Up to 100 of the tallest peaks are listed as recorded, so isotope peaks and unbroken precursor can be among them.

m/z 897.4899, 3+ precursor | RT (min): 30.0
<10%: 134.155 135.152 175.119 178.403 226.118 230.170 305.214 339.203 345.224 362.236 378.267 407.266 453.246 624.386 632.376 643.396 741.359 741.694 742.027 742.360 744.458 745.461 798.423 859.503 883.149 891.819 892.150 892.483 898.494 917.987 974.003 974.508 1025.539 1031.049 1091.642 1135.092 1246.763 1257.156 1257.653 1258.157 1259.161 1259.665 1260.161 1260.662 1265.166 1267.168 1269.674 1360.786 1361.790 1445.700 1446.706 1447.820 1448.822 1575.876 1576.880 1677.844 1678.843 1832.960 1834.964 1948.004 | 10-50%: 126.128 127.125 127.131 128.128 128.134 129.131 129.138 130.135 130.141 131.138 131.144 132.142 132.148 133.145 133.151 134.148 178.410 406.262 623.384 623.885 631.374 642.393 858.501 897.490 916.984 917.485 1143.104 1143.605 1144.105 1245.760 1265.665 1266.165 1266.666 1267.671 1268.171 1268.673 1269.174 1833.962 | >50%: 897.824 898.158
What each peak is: 175.119 is y1 +R, 345.224 is y3 +GI, 642.393 is y6 +PTV, 1245.760 is y9 +GNK(+304.21), 623.384 is y9++, 1360.786 is y10 +D, 1447.820 is y11 +S, 1575.876 is y12 +Q, 1832.960 is y14 +PC(+57.02), 916.984 is y14++, 974.003 is y15++ +N, 1143.104 is y18++ +PQL, 406.262 is b1 +(+304.21)-T, 631.374 is b3 +PQ, 744.458 is b4 +L, 858.501 is b5 +N, 1445.700 is b10, 378.267 is a1, 891.819 is parent-NH3+++, 897.490 is parent+++, 226.118 is internal PQ, 339.203 is internal PQL, 453.246 is internal PQLN, 305.214 is whole tag, 126.128 is reporter ion, 127.125 is reporter ion, 127.131 is reporter ion, 128.128 is reporter ion, 128.134 is reporter ion, 129.131 is reporter ion, 129.138 is reporter ion, 130.135 is reporter ion, 130.141 is reporter ion, 131.138 is reporter ion, 131.144 is reporter ion, 132.142 is reporter ion, 132.148 is reporter ion, 133.145 is reporter ion, 133.151 is reporter ion, 134.148 is reporter ion, 134.155 is reporter ion, 135.152 is reporter ion, 407.266 is b1 isotope, 623.885 is y9++ isotope, 624.386 is y9++ 2nd isotope, 632.376 is b3 isotope, 643.396 is y6 isotope, 745.461 is b4 isotope, 859.503 is b5 isotope, 892.150 is parent-NH3+++ isotope, 892.483 is parent-NH3+++ 2nd isotope, 917.485 is y14++ isotope, 917.987 is y14++ 2nd isotope, 974.508 is y15++ isotope, 1246.763 is y9 isotope, 1361.790 is y10 isotope, 1446.706 is b10 isotope, 1448.822 is y11 isotope, 1576.880 is y12 isotope, 1833.962 is y14 isotope, 1834.964 is y14 2nd isotope
Assignment: (+304.21)-TPQLNPC(+57.02)QSDGNK(+304.21)PTVGIR
Estimated confidence: 0.99
Theoretical neutral mass: 2689.4467 Da
Intensity explained: 59%
Bonds covered: 11 of 18
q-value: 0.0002
From protein: Mediator of RNA polymerase II transcription subunit 12 (MED12, Q93074)
Residues: 1182-1200
Measured neutral mass: 2689.448 Da
Residues whose order the peaks leave open: P2-Q3, P6-C7, G11-K13, P14-V16, G17-I18

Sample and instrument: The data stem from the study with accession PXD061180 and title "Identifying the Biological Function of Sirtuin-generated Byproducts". The sample was prepared from Homo sapiens. The sample: strain: HCT116; material: cell lysate; extract: soluble fraction after 48-58 °C heat gradient; multiplexed treatments: water control, O-acetyl-ADP-ribose, ADP-ribose, nicotinamide, NAD, AMP (1 mM each). The digestion used trypsin. The spectra come from Orbitrap Fusion Lumos, and fragmentation was by HCD.